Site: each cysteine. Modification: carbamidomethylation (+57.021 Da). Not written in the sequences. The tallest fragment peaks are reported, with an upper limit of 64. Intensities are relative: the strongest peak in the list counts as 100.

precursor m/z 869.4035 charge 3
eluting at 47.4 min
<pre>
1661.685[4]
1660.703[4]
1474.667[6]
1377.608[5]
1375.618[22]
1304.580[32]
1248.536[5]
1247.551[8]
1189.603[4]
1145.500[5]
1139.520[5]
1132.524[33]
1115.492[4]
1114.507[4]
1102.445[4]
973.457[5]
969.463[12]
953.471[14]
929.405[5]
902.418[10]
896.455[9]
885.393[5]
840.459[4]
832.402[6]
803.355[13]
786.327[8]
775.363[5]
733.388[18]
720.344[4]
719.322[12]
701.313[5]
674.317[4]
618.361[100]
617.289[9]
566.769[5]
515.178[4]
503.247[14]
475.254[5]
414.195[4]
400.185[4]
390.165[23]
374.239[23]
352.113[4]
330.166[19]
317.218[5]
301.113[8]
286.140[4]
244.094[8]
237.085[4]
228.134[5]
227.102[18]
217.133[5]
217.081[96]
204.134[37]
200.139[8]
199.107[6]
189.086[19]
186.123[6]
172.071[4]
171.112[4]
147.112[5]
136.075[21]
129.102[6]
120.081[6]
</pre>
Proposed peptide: unassigned

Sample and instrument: Species: Arabidopsis thaliana. Conditions of this sample: strain: Col-0; genotype: wild type; material: thylakoid grana fraction. Enzymatic digestion was performed using trypsin. Fragment spectra were generated by HCD and measured on Q Exactive.